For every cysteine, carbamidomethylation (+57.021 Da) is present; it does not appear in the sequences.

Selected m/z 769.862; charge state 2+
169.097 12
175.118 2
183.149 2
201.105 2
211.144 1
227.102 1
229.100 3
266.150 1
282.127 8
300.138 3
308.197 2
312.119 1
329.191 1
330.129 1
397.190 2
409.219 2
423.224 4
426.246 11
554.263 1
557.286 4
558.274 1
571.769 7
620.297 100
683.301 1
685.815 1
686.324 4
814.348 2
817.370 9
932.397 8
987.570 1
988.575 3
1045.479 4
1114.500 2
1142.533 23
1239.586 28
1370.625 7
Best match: APMPPIDMEMPPGR
Probability correct: 99%
Not ruled out: n/a
Molecular formula: C66H107N17O19S3
Monoisotopic mass: 1537.7091 Da
Intensity explained: 94%
Cleavages seen: 11 of 13
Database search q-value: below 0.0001
Protein: Ferredoxin oxidoreductase alpha subunit (forA1, O67254)
Residues: 224-237
Stretches of unproven order: A1-P2, P12-G13
Peak assignments:
b(2): 169.097
y(1): 175.118
int(PI-28): 183.149
int(PM-28): 201.105
int(PI): 211.144
int(PM): 229.100
b(3)-18: 282.127
b(3): 300.138
int(PPI): 308.197
y(3): 329.191
b(4): 397.190
y(4)-17: 409.219
int(PPID): 423.224
y(4): 426.246
int(PPIDM): 554.263
y(5): 557.286
y(10)^2: 571.769
y(11)^2: 620.297
y(12)^2: 685.815
y(6): 686.324
y(7): 817.370
y(8): 932.397
y(9): 1045.479
y(10): 1142.533
y(11): 1239.586
y(12): 1370.625

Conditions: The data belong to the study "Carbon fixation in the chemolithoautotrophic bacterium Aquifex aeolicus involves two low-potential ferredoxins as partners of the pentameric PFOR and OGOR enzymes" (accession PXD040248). The sample derives from Aquifex aeolicus. Conditions of this sample: strain: VF5; material: cells; medium: SME mineral medium with thiosulfate under H2/CO2; time: late exponential phase; extract: total protein extract (5% SDS), S-Trap digestion. Digest: trypsin. Peptides were fragmented with HCD and the spectra were recorded on Q Exactive.